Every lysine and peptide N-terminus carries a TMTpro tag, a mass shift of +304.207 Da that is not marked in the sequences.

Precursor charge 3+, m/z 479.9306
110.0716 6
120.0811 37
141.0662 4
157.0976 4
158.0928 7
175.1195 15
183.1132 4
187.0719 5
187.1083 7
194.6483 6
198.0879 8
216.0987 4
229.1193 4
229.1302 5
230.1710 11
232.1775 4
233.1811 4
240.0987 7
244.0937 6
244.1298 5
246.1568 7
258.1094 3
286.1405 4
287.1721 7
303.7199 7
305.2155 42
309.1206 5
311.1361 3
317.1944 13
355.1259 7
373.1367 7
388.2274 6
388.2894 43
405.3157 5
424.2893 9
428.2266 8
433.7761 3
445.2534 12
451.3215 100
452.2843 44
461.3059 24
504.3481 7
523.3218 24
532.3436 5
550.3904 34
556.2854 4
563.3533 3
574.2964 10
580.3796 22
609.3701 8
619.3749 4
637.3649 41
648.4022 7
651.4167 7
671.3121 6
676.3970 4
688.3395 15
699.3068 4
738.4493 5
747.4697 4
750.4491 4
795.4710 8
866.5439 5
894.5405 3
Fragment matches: {"120.08": "imm F", "158.09": "y1-NH3", "175.12": "y1", "229.13": "y2-NH3", "246.16": "y2", "305.22": "intact tag", "317.19": "y3", "424.29": "a1", "428.23": "y4-NH3", "445.25": "y4", "452.28": "b1", "523.32": "b2", "556.29": "y5-H2O", "574.30": "y5", "609.37": "a3", "637.36": "b3", "671.31": "y6-NH3", "688.34": "y6", "750.45": "b4"}
Proposed sequence: FANLNEQAAR
Conf.: very high, 99%
Other candidates: -
Formula: C56[13C]7H101N17[15N]2O19; Calculated monoisotopic mass: 1436.7697 Da; Matched intensity: 42%; Bond coverage: 9 of 9; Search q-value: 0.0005; Organism: Mus musculus; Observed mass: 1436.770 Da; Order not fixed by the main ion series: none

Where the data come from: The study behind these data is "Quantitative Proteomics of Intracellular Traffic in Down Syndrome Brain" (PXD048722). The material is from Mus musculus. Recorded for this sample: strain: Ts65Dn x B6C3F1 offspring; material: cerebral cortex synaptic fraction; extract: Triton-insoluble synaptic fraction. The digest was prepared with trypsin. Spectra were acquired on Orbitrap Fusion.